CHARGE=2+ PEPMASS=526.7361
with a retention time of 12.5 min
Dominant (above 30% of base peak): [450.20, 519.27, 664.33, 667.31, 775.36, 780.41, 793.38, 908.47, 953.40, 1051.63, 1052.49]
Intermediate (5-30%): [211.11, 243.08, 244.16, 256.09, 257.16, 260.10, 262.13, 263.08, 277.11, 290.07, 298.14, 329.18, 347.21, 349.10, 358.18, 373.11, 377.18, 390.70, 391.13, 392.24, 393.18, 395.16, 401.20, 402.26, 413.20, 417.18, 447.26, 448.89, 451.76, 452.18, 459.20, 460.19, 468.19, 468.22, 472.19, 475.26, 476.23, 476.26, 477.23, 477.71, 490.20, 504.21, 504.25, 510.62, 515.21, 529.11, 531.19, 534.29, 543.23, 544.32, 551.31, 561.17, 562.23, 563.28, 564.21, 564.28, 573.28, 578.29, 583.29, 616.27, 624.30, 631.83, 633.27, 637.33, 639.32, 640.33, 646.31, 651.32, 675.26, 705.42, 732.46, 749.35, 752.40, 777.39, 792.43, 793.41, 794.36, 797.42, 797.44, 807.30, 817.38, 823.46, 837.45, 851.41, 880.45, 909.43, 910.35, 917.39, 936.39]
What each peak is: 262.13 y2 +DK, 393.18 y3 +M, 450.20 y4 +G, 563.28 y5 +I, 664.33 y6 +T, 793.38 y7 +E, 953.40 y8 +C[Carbamidomethyl], 260.10 b2 +VC[Carbamidomethyl], 490.20 b4 +ET, 646.31 y6-18, 775.36 y7-18, 936.39 y8-17, 468.19 y8-18(2+), 472.19 b4-18, 391.13 int. C[Carbamidomethyl]ET, 417.18 int. IGMD, 504.21 int. C[Carbamidomethyl]ETI
Candidate: VC[Carbamidomethyl]ETIGMDK
Conf.: secure
Calculated mass: 1051.4678 Da; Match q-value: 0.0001; Measured neutral mass: 1051.458 Da; Stretches of unproven order: D8-K9

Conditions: Proteolysis was carried out with trypsin.